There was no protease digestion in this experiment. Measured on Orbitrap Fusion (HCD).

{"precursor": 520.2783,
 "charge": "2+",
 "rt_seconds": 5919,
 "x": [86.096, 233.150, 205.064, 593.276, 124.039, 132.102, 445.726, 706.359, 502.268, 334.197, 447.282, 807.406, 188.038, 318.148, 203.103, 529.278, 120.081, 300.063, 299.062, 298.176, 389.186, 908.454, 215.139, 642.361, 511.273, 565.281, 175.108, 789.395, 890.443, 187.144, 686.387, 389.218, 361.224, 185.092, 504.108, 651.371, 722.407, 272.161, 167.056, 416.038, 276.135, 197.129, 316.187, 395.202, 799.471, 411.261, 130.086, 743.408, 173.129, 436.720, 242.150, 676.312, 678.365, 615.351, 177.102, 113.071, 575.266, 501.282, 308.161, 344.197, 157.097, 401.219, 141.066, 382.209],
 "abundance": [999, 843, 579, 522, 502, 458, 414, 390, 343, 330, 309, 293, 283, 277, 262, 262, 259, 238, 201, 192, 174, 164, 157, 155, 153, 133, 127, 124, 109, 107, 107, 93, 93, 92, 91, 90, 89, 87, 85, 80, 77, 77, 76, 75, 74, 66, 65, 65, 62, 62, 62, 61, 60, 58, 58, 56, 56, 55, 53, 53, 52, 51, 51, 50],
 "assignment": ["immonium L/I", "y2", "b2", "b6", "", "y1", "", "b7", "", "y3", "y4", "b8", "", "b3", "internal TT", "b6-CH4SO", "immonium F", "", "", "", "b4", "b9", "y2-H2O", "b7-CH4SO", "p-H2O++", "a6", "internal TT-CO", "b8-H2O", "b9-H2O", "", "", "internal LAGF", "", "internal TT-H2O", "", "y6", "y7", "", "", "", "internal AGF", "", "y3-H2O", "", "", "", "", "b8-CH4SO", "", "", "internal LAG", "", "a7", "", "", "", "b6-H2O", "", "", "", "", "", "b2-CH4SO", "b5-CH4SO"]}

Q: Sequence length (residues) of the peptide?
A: 10 amino acid residues.

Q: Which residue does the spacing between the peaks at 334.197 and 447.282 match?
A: The difference is 113.085, which corresponds to leucine or isoleucine (L/I), residue mass 113.084.

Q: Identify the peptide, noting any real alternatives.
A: GM[+15.9949]LAGFITTL (prob. 0.99)

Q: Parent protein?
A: Transmembrane protein 242 (TMEM242, Q9NWH2), residues 41 to 50.

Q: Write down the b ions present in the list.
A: b2, b3, b4, b6, b7, b8 and b9.